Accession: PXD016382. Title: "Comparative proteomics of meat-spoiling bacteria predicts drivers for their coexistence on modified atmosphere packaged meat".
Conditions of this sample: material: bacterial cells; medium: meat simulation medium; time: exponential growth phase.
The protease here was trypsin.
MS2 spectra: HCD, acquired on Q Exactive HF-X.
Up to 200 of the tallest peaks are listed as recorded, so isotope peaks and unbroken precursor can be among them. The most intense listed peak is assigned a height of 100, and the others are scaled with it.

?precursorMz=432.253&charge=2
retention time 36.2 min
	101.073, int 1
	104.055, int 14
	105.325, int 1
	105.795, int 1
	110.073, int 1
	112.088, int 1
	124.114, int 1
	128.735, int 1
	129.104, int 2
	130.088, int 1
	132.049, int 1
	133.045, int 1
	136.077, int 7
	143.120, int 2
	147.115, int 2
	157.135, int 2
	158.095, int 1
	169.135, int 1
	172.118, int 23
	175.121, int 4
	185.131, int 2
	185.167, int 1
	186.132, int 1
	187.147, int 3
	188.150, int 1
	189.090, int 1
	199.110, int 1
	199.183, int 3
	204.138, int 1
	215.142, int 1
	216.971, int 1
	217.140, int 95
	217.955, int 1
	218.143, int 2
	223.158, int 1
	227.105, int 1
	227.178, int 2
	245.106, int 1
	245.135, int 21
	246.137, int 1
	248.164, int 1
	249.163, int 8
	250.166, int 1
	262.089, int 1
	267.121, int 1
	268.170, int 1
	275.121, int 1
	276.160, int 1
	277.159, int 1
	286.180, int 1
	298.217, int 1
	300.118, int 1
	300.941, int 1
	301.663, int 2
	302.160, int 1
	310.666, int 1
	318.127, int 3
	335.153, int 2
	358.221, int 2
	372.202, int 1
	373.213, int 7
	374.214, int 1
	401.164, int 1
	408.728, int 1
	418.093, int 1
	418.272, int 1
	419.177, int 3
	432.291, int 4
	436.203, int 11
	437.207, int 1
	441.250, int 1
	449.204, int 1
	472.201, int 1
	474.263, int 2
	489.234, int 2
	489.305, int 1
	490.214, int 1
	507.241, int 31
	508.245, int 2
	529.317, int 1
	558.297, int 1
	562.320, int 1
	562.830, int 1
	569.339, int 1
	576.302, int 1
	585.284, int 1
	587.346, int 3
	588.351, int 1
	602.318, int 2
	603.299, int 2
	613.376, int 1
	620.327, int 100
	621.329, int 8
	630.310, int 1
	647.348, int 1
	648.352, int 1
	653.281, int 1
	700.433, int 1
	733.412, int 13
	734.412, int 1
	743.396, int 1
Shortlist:
- YIITPEK [90%]
Modified residues: none; Cleavages seen: 6 of 6; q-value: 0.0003; Protein match: Cyclic-di-AMP phosphodiesterase (RAK27_13895, A0AAW9K1N6); Position in protein: 410-416; Neutral mass: 862.491 Da; Order not shown by the fragments: none
Peak labels: y(1)-NH3 130.088, imm(Y) 136.077, y(1) 147.115, a(2) 249.163, a(2) iso1 250.166, y(2) 276.160, b(2) 277.159, y(3) 373.213, y(3) iso1 374.214, y(4) 474.263, y(5)-H2O 569.339, y(5) 587.346, y(5) iso1 588.351, y(6) 700.433